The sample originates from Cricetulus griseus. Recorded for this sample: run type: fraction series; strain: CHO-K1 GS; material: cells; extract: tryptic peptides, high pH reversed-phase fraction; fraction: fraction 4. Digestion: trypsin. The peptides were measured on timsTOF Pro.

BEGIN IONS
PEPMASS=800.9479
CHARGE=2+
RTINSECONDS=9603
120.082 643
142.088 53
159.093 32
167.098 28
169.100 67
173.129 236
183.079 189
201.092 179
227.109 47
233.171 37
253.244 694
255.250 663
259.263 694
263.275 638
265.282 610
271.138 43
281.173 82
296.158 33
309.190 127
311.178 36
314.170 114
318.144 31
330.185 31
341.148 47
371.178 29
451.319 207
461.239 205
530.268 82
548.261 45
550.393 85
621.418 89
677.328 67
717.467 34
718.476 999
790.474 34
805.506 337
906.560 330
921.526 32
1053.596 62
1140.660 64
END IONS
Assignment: (ac)-ASLFSFTSPAVK(tmtpro) 0.99
Modifications: acetylation on the N-terminus and a TMTpro tag on K12; Mass error: -1.3 ppm; Intensity explained: 43%; Bond coverage: 9 of 11; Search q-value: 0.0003; Residues whose order the peaks leave open: A1-L3
Marked peaks: 120.082: imm F, 183.079: b2-H2O, 296.158: b3-H2O, 314.170: b3, 451.319: y1, 461.239: b4, 530.268: b5-H2O, 548.261: b5, 550.393: y2, 621.418: y3, 677.328: b6-H2O, 718.476: y4, 805.506: y5, 906.560: y6, 1140.660: y8